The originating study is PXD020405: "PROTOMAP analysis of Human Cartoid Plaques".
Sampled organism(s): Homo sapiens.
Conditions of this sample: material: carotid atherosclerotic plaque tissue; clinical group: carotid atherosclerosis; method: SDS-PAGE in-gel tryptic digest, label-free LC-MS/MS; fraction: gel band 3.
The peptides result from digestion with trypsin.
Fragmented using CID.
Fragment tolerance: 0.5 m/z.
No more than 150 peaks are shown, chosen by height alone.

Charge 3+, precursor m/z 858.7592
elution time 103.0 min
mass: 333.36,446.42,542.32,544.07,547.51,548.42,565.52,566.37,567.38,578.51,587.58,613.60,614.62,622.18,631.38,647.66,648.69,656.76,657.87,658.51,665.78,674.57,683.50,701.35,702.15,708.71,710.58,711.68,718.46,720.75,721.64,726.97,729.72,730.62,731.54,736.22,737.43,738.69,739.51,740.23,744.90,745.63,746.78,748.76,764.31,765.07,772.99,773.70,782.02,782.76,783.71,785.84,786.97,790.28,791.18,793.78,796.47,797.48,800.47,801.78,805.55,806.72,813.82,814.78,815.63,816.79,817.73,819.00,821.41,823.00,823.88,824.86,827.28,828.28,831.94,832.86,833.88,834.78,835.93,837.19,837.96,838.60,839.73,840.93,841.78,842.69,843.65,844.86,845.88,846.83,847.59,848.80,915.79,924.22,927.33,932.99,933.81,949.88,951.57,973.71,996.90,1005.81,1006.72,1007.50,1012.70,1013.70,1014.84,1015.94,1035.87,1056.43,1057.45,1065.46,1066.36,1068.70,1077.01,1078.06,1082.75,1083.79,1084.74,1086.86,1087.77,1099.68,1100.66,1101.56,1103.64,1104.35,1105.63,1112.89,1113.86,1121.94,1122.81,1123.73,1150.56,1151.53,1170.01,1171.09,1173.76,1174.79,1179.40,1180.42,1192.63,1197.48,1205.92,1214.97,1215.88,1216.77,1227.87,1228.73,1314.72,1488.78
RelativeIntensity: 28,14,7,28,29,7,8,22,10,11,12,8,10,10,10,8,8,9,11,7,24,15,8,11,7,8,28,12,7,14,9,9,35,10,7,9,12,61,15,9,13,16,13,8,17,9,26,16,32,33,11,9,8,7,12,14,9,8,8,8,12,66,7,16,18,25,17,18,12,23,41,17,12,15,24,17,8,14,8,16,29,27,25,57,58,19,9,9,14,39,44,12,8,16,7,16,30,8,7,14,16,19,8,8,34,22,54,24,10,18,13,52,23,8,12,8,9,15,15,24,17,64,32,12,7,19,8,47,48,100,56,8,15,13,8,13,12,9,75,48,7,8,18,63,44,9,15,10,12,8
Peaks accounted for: 333.36: y3, 446.42: y4, 542.32: b5-NH3, 544.07: b10^2+, 547.51: y5, 548.42: y5 isotope, 587.58: b11^2+, 657.87: y11^2+, 674.57: b13^2+, 710.58: y6, 711.68: y6 isotope, 729.72: b14-H2O^2+, 738.69: b14^2+, 744.90: y13^2+, 782.02: b15^2+, 801.78: y14^2+, 838.60: y7, 973.71: b9, 1012.70: y8, 1013.70: y8 isotope, 1014.84: b18^2+, 1065.46: b19^2+, 1068.70: b10-H2O, 1086.86: b10, 1087.77: b10 isotope, 1099.68: y9, 1100.66: y9 isotope, 1112.89: b20-H2O^2+, 1121.94: b20^2+, 1173.76: b11, 1174.79: b11 isotope, 1179.40: b21^2+, 1214.97: b22^2+, 1227.87: y10, 1228.73: y10 isotope, 1314.72: y11, 1488.78: y13
First choice: GM(+15.99)TRPLSTLISSSQSC(+71.04)QYTLDAK (prob. 0.70) or GMTRP(+15.99)LSTLISSSQSC(+71.04)QYTLDAK (prob. 0.20)
Too few site-determining ions to place the modification firmly.
Protein's organism: Homo sapiens